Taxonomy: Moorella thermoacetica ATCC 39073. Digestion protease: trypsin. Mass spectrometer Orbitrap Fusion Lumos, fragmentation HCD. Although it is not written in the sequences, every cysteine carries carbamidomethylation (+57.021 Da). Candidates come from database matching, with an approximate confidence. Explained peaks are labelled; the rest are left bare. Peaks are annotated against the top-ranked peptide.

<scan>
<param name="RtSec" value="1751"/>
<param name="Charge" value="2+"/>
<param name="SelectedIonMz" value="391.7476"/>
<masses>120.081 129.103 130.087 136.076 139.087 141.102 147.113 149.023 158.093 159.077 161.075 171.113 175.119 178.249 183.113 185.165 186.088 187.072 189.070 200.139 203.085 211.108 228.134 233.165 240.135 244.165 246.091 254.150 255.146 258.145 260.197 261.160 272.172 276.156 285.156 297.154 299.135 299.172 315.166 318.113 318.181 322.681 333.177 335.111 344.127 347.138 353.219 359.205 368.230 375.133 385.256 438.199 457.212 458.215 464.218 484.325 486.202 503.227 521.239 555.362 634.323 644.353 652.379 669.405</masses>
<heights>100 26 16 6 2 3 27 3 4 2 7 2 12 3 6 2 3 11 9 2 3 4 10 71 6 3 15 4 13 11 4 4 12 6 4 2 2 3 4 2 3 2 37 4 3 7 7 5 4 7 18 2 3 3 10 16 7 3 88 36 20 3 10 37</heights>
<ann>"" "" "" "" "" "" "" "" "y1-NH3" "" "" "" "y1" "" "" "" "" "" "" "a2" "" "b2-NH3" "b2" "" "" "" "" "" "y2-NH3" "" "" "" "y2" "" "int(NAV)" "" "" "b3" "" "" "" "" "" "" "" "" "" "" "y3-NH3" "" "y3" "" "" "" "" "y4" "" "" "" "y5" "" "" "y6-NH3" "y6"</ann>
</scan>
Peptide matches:
1. INAVLPR (confident, 99%)
Mods: none | Chemical formula: C35H63N11O9 | Calculated mass: 781.4810 Da | Bond coverage: 6 of 6 | Species: Moorella thermoacetica | Observed mass: 781.481 Da
Likely interfering peptide: FIGMGEK, 2+, precursor 391.20. Ions: y1 147.113, b2 261.160, y2 276.156, b3 318.181, y3 333.177, y4 464.218, y5 521.239, y6 634.323